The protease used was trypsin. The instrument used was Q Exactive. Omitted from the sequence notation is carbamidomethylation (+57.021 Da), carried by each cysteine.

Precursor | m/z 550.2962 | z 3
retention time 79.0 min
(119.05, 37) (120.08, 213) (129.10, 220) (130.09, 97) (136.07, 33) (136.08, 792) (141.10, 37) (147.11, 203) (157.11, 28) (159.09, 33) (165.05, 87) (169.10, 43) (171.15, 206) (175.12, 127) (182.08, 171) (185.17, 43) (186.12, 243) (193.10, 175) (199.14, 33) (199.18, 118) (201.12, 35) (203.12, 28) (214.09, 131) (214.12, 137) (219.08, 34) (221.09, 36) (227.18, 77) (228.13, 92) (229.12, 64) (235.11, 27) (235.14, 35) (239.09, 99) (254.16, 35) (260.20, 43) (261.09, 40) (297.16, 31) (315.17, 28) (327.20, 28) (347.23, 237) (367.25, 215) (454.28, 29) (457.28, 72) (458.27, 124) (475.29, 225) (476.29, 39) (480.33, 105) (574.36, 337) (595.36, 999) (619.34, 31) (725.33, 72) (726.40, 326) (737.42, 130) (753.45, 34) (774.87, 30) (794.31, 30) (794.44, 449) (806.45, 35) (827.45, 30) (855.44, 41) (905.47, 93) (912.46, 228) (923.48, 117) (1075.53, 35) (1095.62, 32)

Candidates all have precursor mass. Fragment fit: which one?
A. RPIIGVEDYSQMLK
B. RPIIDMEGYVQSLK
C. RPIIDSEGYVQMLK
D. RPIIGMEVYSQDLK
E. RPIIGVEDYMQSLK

The answer is B.

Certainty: 99%
Explained peaks:
129.10 → y1-H2O+
130.09 → y1-NH3+
136.08 → immonium Y
147.11 → y1+
175.12 → b3-H2O++
193.10 → internal GY-CO
199.18 → internal II-CO
201.12 → internal SL
221.09 → internal GY
227.18 → internal II
228.13 → internal VQ
229.12 → internal ID
254.16 → b2+
260.20 → y2+
261.09 → internal ME
297.16 → internal VQS-H2O
315.17 → internal VQS
347.23 → y3+
367.25 → b3+
457.28 → y4-H2O+
458.27 → y4-NH3+
475.29 → y4+
480.33 → b4+
574.36 → y5+
595.36 → b5+
726.40 → b6+
737.42 → y6+
794.44 → y7+
827.45 → a7+
855.44 → b7+
905.47 → y8-H2O+
912.46 → b8+
923.48 → y8+
1075.53 → b9+